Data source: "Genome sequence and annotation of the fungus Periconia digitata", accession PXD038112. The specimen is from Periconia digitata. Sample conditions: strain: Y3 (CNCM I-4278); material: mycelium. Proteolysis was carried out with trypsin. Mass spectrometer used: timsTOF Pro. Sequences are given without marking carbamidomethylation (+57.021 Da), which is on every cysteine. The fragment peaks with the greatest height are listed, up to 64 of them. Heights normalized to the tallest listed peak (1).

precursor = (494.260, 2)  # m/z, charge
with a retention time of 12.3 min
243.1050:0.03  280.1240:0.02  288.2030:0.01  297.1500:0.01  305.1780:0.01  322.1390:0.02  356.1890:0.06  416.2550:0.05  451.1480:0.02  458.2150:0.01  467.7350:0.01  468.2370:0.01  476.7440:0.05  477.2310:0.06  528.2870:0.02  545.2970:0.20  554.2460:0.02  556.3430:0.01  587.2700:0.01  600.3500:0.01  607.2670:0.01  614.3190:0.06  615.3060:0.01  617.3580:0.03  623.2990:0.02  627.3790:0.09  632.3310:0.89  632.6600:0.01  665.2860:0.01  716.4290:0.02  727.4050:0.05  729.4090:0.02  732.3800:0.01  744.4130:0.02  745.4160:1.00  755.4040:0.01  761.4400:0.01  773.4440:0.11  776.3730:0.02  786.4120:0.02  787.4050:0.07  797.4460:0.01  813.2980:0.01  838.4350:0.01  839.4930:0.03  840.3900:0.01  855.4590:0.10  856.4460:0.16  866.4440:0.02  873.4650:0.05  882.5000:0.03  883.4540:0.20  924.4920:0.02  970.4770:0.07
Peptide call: NQLSEQLR, 0.99
PTMs: none
Intensity explained: 69%
From protein: Eukaryotic translation initiation factor 3 subunit A (TIF32, A0A9W4UKF9)
Residues: 714-721
Precursor neutral mass: 986.505 Da
Marked peaks: 243.11: b2 | 288.20: y2 | 356.19: b3 | 416.26: y3 | 545.30: y4 | 554.25: b5-H2O | 614.32: y5-H2O | 615.31: y5-NH3 | 632.33: y5 | 727.41: y6-H2O | 745.42: y6 | 855.46: y7-H2O | 856.45: y7-NH3 | 873.47: y7